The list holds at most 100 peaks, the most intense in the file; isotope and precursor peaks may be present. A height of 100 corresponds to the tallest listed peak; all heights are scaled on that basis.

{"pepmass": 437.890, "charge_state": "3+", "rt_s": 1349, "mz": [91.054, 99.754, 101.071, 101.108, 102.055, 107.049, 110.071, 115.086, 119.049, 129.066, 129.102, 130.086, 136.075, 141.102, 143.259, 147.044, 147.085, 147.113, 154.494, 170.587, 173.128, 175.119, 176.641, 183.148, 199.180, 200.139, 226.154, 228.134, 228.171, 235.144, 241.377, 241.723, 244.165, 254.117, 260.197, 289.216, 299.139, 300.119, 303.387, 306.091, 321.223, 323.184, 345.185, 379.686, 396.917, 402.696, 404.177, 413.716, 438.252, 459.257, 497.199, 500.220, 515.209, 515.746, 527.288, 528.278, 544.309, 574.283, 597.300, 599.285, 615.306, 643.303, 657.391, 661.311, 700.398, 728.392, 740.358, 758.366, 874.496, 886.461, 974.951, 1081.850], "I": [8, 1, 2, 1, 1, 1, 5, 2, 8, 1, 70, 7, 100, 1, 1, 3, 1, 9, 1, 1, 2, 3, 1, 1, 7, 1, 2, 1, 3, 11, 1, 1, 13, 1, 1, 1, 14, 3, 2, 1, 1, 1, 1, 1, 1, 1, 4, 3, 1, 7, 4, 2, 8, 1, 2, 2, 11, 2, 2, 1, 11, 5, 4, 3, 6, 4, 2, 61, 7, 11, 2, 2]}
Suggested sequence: YYVKPSDSQPK
Estimated confidence: 99%
Modifications: none
Chemical formula: C60H90N14O19
Calculated mass: 1310.6507 Da
Intensity explained: 70%
Source protein: Putative centaurin alpha (A0A3Q0KKI3)
Position in protein: 174-184
Order not shown by the fragments: Y1-V3, S8-Q9
Identified fragments: 136.075 immonium Y; 129.102 y1-H2O; 758.366 y7; 299.139 a2; 244.165 y2; 886.461 y8; 147.113 y1; 515.209 internal PSDSQ; 130.086 y1-NH3; 459.257 y4; 643.303 y6-H2O; 228.171 internal VK; 661.311 y6; 300.119 internal PSD; 574.283 y5; 740.358 y7-H2O; 226.154 y2-H2O; 101.071 immonium Q; 379.686 y7^2; 101.108 immonium K

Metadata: The sample analysed here came from Schistosoma mansoni. Recorded for this sample: material: esophageal fragment of adult worm; time: adult, 45 days after mouse infection. Enzymatic digestion was performed using trypsin. Note that the instrument was Q Exactive HF.